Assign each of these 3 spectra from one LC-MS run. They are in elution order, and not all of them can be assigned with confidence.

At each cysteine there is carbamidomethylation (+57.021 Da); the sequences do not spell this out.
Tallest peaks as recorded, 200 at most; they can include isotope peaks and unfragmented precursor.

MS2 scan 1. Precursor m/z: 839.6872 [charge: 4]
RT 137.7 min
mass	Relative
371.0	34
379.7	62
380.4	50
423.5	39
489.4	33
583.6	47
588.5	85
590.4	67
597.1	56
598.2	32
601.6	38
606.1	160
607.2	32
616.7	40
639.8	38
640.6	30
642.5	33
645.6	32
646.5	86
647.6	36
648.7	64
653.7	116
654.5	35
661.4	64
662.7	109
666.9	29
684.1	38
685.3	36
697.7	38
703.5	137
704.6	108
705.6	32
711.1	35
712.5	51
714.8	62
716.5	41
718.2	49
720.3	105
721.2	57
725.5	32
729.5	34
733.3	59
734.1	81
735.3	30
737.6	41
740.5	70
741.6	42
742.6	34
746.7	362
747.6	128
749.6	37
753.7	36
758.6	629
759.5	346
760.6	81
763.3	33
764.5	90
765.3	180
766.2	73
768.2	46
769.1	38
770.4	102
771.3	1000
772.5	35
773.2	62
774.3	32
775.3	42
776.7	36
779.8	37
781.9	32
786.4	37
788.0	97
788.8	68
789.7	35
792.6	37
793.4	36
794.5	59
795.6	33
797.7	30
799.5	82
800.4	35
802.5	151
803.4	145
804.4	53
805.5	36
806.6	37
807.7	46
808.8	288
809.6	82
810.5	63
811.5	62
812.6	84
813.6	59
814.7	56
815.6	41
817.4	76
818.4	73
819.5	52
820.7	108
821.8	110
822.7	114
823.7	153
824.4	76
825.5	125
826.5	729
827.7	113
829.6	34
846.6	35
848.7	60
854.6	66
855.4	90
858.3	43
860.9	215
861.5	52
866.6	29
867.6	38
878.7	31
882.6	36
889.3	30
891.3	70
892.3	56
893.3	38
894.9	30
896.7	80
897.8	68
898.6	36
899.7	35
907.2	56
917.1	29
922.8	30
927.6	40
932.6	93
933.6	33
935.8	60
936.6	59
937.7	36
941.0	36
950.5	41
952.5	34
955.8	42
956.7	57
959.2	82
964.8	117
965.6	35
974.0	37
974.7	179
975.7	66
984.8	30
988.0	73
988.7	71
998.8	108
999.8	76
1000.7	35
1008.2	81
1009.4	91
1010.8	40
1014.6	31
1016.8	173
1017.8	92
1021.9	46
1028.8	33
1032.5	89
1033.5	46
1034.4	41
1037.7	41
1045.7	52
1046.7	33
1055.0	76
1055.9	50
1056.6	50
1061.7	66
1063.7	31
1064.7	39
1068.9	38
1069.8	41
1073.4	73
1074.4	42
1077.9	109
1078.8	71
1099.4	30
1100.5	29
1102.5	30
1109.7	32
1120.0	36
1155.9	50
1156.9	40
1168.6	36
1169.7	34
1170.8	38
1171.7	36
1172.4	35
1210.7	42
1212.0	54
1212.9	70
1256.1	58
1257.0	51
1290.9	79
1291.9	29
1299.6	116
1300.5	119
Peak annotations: no assignments
Best match: no confident match

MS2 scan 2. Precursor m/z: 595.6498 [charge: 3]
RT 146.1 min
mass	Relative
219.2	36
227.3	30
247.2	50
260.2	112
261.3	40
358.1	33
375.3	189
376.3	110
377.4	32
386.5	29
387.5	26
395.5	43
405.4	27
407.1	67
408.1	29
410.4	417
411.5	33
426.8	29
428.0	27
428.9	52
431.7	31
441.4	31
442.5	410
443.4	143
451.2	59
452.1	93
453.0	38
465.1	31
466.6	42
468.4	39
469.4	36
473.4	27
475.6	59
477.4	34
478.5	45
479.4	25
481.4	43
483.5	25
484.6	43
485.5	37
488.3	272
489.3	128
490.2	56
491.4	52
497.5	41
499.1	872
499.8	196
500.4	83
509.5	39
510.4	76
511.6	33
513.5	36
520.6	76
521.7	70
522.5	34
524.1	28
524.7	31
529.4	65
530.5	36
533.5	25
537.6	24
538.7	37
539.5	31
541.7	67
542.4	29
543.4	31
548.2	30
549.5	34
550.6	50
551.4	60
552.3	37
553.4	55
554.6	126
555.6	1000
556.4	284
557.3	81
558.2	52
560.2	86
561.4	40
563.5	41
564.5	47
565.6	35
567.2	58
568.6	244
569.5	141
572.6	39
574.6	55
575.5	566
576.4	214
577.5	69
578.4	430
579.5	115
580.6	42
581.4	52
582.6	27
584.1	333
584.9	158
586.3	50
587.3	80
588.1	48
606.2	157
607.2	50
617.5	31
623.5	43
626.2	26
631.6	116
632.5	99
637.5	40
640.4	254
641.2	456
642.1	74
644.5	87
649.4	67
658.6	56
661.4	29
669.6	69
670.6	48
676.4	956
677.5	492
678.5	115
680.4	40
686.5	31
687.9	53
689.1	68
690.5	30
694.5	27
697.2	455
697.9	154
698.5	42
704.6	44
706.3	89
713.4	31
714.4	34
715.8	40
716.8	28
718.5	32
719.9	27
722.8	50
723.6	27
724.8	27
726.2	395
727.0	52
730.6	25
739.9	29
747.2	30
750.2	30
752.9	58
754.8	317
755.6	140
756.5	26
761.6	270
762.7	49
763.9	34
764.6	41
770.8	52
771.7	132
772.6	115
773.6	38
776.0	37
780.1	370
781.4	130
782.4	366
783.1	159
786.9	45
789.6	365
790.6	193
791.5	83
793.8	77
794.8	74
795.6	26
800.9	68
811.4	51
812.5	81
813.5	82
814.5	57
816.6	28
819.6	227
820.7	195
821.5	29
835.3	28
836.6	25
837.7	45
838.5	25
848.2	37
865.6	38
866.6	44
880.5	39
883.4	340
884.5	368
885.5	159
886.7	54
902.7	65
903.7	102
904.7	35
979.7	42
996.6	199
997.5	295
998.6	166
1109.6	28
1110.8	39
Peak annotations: 260.2 y2 | 375.3 y3 | 488.3 y4 | 575.5 y5 | 676.4 y6 | 789.6 y7 | 902.7 y8 | 452.1 y8²⁺ | 819.6 y15²⁺ | 247.2 b2 | 578.4 b5 | 812.5 b7 | 883.4 b8 | 442.5 b8²⁺ | 996.6 b9 | 499.1 b9²⁺ | 1109.6 b10 | 555.6 b10²⁺ | 606.2 b11²⁺ | 706.3 b13²⁺ | 576.4 y5 isotope | 579.5 b5 isotope | 677.5 y6 isotope | 790.6 y7 isotope
Best match: M[+15.9949]VETTAYALLTSLN[+0.9840]LK (98%)
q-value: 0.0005
Source protein: Complement C5 (C5, P01031)
Location: 1247-1262
Organism: Homo sapiens

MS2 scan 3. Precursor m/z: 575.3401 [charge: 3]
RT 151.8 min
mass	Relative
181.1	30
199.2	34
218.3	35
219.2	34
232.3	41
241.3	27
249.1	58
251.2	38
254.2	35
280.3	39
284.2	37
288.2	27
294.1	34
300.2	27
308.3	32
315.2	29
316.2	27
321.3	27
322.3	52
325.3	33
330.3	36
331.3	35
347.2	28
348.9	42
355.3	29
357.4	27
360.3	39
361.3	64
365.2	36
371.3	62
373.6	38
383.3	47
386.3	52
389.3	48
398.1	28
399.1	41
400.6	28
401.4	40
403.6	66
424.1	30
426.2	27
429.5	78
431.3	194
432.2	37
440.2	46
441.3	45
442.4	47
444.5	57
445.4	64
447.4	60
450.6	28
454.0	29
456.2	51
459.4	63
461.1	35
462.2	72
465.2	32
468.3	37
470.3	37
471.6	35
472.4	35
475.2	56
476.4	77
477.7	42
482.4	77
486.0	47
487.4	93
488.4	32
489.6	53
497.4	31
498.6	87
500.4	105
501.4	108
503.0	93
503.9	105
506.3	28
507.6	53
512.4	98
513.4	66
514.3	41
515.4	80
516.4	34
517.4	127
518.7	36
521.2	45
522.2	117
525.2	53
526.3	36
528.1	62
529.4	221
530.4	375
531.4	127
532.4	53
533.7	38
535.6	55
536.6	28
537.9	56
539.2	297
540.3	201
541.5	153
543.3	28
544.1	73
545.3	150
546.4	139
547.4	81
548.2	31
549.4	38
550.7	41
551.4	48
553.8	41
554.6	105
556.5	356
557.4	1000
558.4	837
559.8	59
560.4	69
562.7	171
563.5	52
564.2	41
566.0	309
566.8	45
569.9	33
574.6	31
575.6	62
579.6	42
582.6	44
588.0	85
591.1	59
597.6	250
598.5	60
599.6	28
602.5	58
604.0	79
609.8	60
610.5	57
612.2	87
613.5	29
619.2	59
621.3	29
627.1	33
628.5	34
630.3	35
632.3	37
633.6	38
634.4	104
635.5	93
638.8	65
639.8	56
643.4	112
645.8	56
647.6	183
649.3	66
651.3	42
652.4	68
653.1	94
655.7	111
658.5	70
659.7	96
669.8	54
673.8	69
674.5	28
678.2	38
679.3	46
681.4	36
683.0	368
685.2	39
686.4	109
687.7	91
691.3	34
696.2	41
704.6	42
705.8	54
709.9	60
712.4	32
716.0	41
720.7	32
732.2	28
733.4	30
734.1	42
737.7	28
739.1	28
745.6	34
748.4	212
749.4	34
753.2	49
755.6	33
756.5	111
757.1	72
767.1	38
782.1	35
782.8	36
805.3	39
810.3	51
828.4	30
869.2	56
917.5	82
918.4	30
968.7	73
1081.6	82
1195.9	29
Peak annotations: 232.3 y2 | 360.3 y3 | 431.3 y4 | 530.4 y5 | 643.4 y6 | 756.5 y7 | 556.5 y11²⁺ | 300.2 b3 | 371.3 b4 | 1081.6 b11 | 647.6 b13²⁺ | 683.0 b14²⁺ | 512.4 y5-H2O or y10-H2O²⁺ | 432.2 y4 isotope | 531.4 y5 isotope
Best match: VLSALQAVQ[+0.9840]GLLVAQGR (50%); alternatively VLSALQ[+0.9840]AVQGLLVAQGR (10%)
The peaks do not settle the modification site.

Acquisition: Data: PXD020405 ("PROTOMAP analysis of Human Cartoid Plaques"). The analysed material came from Homo sapiens. The protein sample was treated with trypsin for digestion. Ions fragmented via CID. Fragments were measured at unit resolution, so match them within 0.5 m/z.